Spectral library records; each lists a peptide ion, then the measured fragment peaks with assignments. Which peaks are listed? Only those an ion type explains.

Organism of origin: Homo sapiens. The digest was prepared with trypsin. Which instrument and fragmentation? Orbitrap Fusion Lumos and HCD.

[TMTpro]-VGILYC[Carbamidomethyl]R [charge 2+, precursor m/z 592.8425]
136.076 [483] (immonium Y) / 175.119 [705] (y1) /
305.214 [433] (tag ion) / 318.123 [567] (y2-NH3) /
376.288 [239] (a1) / 404.283 [507] (b1) /
461.304 [427] (b2) / 481.186 [309] (y3-NH3) /
574.388 [835] (b3) / 687.472 [999] (b4) /
781.402 [645] (y6) / 850.537 [327] (b5)
Posterior probability: 0.99

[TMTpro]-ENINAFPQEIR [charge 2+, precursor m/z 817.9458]
120.081 [189] (immonium F) / 175.119 [455] (y1) /
288.203 [800] (y2) / 355.161 [308] (int PQE) /
434.257 [422] (b1) / 548.301 [377] (b2) /
625.330 [423] (y5-NH3) / 633.390 [172] (a3) /
642.357 [625] (y5) / 661.385 [290] (b3) /
775.427 [384] (b4) / 789.425 [288] (y6) /
809.432 [472] (parent-NH3^2) / 846.464 [742] (b5) /
860.462 [285] (y7) / 965.538 [281] (a6) /
974.505 [530] (y8) / 993.533 [999] (b6) /
1087.589 [291] (y9) / 1201.631 [853] (y10) /
1347.688 [173] (b9)
Posterior probability: 0.99